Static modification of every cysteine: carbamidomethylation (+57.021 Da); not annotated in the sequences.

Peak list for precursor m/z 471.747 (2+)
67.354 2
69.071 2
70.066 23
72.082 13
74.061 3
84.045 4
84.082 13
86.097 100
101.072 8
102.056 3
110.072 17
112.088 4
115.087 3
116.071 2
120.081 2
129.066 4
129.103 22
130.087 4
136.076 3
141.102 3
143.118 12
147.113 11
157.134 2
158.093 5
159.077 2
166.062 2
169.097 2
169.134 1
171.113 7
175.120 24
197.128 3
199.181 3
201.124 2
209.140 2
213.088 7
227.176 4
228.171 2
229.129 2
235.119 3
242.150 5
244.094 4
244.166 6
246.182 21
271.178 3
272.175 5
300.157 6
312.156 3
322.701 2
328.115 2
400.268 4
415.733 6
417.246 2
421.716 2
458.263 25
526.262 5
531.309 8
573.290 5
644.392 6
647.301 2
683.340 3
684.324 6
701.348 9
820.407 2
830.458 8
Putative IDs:
1. AGIQDPDVK | confident
PTMs: none | Chemical formula: C40H67N11O15 | Bond coverage: 6 of 8 | Source protein: Lipid II:glycine glycyltransferase (femX1, A0ABY3Z479) | Taxon: Streptomyces rimosus | Precursor neutral mass: 941.479 Da
Peak assignments:
- 70.066: imm(P)
- 72.082: imm(V)
- 84.045: imm(Q-NH3)
- 84.082: imm(K-NH3)
- 86.097: imm(L/I)
- 101.072: a2+
- 129.066: b2+
- 129.103: y1-H2O+
- 130.087: y1-NH3+
- 143.118: internal GI-CO
- 147.113: y1+
- 171.113: internal GI
- 213.088: internal DP
- 228.171: y2-H2O+
- 242.150: b3+
- 244.094: internal QD
- 246.182: y2+
- 312.156: internal PDV
- 328.115: internal DPD
- 458.263: y4+
- 573.290: y5+
- 683.340: y6-H2O+
- 684.324: y6-NH3+
- 701.348: y6+

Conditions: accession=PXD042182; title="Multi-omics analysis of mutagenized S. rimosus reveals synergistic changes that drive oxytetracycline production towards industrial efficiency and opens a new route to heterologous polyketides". The analysed material came from Streptomyces rimosus subsp. rimosus. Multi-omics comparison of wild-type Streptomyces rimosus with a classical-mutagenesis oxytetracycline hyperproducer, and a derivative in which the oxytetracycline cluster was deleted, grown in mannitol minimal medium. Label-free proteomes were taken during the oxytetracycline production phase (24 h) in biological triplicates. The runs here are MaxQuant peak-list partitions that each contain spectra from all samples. The digest was prepared with trypsin. Data acquired on Q Exactive HF. Fragments with a clear isotope pattern were recalculated as singly charged ions.